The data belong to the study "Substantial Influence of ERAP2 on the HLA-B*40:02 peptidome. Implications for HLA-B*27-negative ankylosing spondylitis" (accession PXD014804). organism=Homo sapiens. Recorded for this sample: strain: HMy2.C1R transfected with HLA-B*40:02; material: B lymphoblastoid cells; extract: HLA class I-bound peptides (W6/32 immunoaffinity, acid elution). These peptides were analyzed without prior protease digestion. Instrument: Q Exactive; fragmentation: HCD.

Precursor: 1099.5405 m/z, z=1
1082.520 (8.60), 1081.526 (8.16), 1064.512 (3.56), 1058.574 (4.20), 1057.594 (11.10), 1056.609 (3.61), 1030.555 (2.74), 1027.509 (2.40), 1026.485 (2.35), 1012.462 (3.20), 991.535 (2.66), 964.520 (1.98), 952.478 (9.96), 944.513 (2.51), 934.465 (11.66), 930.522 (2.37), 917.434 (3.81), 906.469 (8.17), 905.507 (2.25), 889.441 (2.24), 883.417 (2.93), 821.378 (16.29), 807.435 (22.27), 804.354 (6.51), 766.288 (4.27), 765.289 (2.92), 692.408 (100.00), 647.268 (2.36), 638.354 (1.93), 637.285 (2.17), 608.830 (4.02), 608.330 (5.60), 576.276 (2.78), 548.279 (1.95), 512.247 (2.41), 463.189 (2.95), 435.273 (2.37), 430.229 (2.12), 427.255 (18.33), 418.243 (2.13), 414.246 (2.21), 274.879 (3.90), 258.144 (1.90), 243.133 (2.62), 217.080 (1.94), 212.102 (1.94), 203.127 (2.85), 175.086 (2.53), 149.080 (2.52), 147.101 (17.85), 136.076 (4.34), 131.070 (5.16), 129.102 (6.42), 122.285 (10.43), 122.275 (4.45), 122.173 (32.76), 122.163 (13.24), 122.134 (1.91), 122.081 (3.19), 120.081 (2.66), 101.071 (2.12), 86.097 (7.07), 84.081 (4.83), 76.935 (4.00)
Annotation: 86.097 -> imm L/I, 120.081 -> imm F, 136.076 -> imm Y, 258.144 -> int(GSI), 414.246 -> int(GSIR), 435.273 -> y3+, 647.268 -> b6-H2O+, 692.408 -> y6+, 804.354 -> b7-NH3+, 807.435 -> y7+, 821.378 -> b7+, 906.469 -> a8+, 917.434 -> b8-NH3+, 934.465 -> b8+, 1081.526 -> precursor-H2O+, 1082.520 -> precursor-NH3+
Best hit: YEDGSIRIF
Assignment confidence: 0.99
PTMs: none
Theoretical neutral mass: 1098.5346 Da
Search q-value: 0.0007
Source protein: WD repeat-containing protein 3 (WDR3, Q9UNX4)
Protein positions: 84-92
Species: Homo sapiens
Observed mass: 1098.533 Da
Order taken from the database: Y1-E2, G4-I6